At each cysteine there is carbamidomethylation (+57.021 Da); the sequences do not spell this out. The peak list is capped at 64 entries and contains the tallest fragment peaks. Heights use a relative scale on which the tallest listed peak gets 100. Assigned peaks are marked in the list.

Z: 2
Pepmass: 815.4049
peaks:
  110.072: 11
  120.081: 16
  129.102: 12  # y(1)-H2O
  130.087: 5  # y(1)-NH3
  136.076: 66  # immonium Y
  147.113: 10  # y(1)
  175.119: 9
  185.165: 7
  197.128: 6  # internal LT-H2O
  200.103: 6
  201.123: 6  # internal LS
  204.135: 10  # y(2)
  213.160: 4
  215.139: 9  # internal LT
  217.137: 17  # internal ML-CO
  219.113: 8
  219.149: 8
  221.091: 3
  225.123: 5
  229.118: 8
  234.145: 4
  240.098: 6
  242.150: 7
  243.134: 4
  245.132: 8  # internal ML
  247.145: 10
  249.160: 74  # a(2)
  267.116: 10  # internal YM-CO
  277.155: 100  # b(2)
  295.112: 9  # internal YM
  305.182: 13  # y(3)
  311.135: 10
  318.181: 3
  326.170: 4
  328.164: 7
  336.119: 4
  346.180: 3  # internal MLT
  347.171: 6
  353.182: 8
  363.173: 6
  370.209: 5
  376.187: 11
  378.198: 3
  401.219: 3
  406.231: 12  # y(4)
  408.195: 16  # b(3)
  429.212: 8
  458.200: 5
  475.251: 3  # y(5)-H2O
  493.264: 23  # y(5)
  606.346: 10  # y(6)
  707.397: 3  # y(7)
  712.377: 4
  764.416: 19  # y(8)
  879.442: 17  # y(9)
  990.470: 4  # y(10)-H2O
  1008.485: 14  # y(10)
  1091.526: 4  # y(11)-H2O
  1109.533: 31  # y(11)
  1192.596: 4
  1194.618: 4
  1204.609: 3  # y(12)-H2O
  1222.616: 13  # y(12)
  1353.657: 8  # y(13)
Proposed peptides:
- LYMLTEDGTLSTTGK, confident
Elemental formula: C70H116N16O26S
Monoisotopic mass: 1628.7967 Da
Precursor mass error: -0.9 ppm
Explained intensity: 72%
Cleavages seen: 13 of 14
Protein match: Citrate transport protein (LOC118274561, A0A2H1V868)
Protein positions: 117-131
Taxon: Spodoptera frugiperda
Observed mass: 1628.795 Da

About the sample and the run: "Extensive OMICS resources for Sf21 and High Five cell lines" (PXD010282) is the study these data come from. Species listed for the study: Spodoptera frugiperda and Trichoplusia ni. Experimental condition: strain: Sf21; material: cells; extract: tryptic peptides, high pH reversed-phase prefractionated; method: MaxQuant Andromeda peak list, HCD FTMS. The digest was prepared with trypsin. Note that fragments of known charge are reported as if singly charged.